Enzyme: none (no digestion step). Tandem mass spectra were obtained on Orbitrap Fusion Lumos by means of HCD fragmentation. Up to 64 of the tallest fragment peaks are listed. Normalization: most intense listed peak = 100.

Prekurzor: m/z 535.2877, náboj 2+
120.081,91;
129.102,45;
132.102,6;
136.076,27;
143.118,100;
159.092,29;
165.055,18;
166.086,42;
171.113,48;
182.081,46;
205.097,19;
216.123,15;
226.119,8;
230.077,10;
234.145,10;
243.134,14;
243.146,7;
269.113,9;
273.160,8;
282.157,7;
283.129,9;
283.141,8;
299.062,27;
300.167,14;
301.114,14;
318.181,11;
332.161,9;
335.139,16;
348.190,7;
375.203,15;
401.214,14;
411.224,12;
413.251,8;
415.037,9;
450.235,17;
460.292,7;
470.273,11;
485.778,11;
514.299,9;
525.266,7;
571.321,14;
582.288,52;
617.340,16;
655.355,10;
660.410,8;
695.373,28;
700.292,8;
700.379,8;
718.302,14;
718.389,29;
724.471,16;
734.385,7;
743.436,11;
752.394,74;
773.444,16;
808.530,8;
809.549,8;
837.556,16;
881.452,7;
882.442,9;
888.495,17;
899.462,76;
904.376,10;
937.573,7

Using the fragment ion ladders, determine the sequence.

Precursor: m/z 535.2877; charge: 2+; neutral mass: 1068.561 Da.

y ladder, starting at 19.018 for water plus a proton, read from the C-terminus:
y1 182.081: +163.063 = Y
y2 283.129: +101.048 = T
y3 411.224: +128.095 = K
y4 525.266: +114.042 = N
y5 582.288: +57.022 = G
y6 695.373: +113.085 = L/I
y7 752.394: +57.021 = G
y8 899.462: +147.068 = F
Between the last y ion and the whole peptide (MH+): 170.11 = a gap that could be A + V, or G + L/I

Reading the b ions from the N-terminus, with a proton (1.007) as the start:
b2 171.113: +170.106 = a gap that could be A + V, or G + L/I
b3 318.181: +147.068 = F
b4 375.203: +57.022 = G
b? 888.495: +513.292 = an unread stretch
Spacing between the final b ion and MH+ minus water: 163.06 = Y

So far the sequence reads [170.106]FGLGNKTY, with masses in place of the unread parts. Any L could be I.

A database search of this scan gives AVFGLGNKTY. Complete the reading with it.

- AV: calculated 170.106, observed 170.106
Peptide mass: 1068.560 Da (calculated).

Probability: 99%
Peak annotations:
y1: 182.08
y2: 283.13
y3: 411.22
y4: 525.27
y5: 582.29
y6: 695.37
y6(2+): 348.19
y7: 752.39
y8: 899.46
y8(2+): 450.24
b2: 171.11
b3: 318.18
b4: 375.20
b9: 888.50
y7-H2O: 734.39
y8-H2O: 881.45
y8-NH3: 882.44
b3-H2O: 300.17
b5-H2O: 470.27
a2: 143.12
int. FG: 205.10
int. NK: 243.15
int. GNKT: 401.21
int. LGNK: 413.25
immonium F: 120.08
immonium Y: 136.08